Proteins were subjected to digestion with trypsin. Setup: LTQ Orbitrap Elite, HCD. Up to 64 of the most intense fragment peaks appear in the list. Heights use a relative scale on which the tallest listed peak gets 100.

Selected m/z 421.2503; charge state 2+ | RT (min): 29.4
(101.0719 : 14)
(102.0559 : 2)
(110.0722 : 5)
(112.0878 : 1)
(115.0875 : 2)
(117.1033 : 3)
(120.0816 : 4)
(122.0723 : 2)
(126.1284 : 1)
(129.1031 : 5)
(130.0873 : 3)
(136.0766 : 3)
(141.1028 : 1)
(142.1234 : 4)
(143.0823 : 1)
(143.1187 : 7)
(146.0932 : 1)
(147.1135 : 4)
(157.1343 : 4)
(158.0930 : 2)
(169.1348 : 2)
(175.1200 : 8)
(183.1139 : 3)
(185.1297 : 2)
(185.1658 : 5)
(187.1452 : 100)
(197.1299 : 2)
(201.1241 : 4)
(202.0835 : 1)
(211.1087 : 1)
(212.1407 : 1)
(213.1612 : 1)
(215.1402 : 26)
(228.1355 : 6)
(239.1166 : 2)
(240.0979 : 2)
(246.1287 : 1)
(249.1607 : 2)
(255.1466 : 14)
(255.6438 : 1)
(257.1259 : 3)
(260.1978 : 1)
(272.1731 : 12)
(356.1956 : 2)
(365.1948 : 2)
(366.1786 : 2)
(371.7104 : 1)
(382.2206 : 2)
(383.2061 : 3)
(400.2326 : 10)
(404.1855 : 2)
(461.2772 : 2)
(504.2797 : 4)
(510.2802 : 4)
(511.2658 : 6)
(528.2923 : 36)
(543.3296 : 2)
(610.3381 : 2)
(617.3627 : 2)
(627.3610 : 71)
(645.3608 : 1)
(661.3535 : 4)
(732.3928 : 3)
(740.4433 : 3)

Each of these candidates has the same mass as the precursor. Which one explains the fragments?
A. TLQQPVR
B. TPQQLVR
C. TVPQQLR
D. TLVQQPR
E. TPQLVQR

Selected: D, TLVQQPR.

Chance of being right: 0.99
Annotation:
  101.0719 immonium Q
  112.0878 immonium R-17
  158.0930 y1-17
  175.1200 y1
  185.1658 int. LV-28
  187.1452 a2
  197.1299 b2-18
  213.1612 int. LV
  215.1402 b2
  228.1355 int. VQ
  255.1466 y2-17
  257.1259 int. QQ
  272.1731 y2
  356.1956 int. VQQ
  382.2206 y3-18
  383.2061 y3-17
  400.2326 y3
  510.2802 y4-18
  511.2658 y4-17
  528.2923 y4
  610.3381 y5-17
  627.3610 y5
  740.4433 y6